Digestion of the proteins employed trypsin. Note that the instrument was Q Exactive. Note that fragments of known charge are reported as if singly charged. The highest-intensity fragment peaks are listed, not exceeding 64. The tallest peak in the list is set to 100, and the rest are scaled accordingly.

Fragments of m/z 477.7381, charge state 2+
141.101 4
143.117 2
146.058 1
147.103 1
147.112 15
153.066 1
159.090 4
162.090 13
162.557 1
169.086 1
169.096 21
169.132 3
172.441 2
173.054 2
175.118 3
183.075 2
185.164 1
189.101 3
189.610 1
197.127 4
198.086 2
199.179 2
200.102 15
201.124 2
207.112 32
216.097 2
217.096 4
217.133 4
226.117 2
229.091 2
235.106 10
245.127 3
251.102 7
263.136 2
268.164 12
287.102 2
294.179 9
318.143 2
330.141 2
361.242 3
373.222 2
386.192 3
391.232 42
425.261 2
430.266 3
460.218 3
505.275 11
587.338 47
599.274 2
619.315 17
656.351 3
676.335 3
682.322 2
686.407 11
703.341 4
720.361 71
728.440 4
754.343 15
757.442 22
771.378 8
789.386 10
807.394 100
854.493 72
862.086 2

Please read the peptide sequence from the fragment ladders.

The 2+ precursor ion, m/z 477.7381, has neutral mass 953.462 Da.

y series, C-terminal residue first, counted from water plus a proton (19.018):
y1 147.112: +128.094 = K
y2 294.179: +147.067 = F
y3 391.232: +97.053 = P
y4 505.275: +114.043 = N
y5 619.315: +114.040 = N
y6 720.361: +101.046 = T
y7 807.394: +87.033 = S
Gap from the last y ion to MH+: 147.07 = F

The spectrum is assigned to FSTNNPFK, calculated mass 953.461 Da.

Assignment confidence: high
Marked peaks: [(147.11, "y1 +K"), (294.18, "y2 +F"), (391.23, "y3 +P"), (505.28, "y4 +N"), (619.32, "y5 +N"), (720.36, "y6 +T"), (807.39, "y7 +S"), (235.11, "b2 +FS"), (373.22, "y3-H2O"), (703.34, "y6-NH3"), (789.39, "y7-H2O"), (217.10, "b2-H2O"), (318.14, "b3-H2O"), (207.11, "a2"), (198.09, "int TN-H2O"), (216.10, "int TN"), (217.13, "int PF-CO"), (229.09, "int NN"), (245.13, "int PF"), (330.14, "int TNN")]